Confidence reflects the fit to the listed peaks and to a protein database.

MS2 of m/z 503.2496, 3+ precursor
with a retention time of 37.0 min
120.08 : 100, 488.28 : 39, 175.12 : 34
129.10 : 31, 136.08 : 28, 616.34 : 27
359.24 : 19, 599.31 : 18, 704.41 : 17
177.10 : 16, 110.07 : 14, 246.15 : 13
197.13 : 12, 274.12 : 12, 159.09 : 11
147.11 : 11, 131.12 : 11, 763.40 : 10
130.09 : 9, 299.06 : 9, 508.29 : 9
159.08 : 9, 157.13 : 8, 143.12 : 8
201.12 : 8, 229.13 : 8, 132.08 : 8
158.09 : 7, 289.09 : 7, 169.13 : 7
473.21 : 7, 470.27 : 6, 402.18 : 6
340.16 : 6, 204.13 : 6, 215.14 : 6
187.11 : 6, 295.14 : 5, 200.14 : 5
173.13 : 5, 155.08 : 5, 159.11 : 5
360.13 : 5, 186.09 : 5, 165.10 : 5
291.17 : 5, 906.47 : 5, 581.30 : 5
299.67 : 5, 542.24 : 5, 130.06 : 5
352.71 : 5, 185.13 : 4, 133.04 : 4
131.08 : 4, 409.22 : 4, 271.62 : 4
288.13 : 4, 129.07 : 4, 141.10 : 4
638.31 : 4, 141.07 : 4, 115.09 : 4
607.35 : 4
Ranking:
* LC(cam)QASANFQEIAR - very high
Modifications: carbamidomethylation on C2 | Share of listed intensity explained: 54% | Cleavages seen: 9 of 12 | From protein: Uncharacterized protein (PHATR_46929, B5Y488) | Species: Phaeodactylum tricornutum | Precursor neutral mass: 1506.727 Da | Order not fixed by the main ion series: L1-C2, S5-N7
Peak assignments: imm(F) = 120.08 | internal AS-CO = 131.08 | imm(C(cam)) = 133.04 | internal AS-H2O = 141.07 | internal IA-CO = 157.13 | y1-NH3 = 158.09 | internal AS = 159.08 | y1 = 175.12 | internal IA = 185.13 | internal AN = 186.09 | y2-NH3 = 229.13 | y2 = 246.15 | b2 = 274.12 | internal C(cam)Q = 289.09 | y5-H2O^2 = 299.67 | y3 = 359.24 | internal C(cam)QA = 360.13 | b3 = 402.18 | y4-H2O = 470.27 | b4 = 473.21 | y4 = 488.28 | b5-H2O = 542.24 | y5-NH3 = 599.31 | y5 = 616.34 | y6 = 763.40
Probably mixed in: VSDPVVSFR (2+), giving b2 = 187.11 | y3 = 409.22 | y4 = 508.29 | y5 = 607.35 | y6 = 704.41 | y8 = 906.47

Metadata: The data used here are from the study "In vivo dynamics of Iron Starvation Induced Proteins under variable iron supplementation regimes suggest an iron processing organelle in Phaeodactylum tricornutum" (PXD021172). Species of origin: Phaeodactylum tricornutum. Sample conditions: material: cells. The digestion used trypsin. The instrument in this experiment was Q Exactive Plus.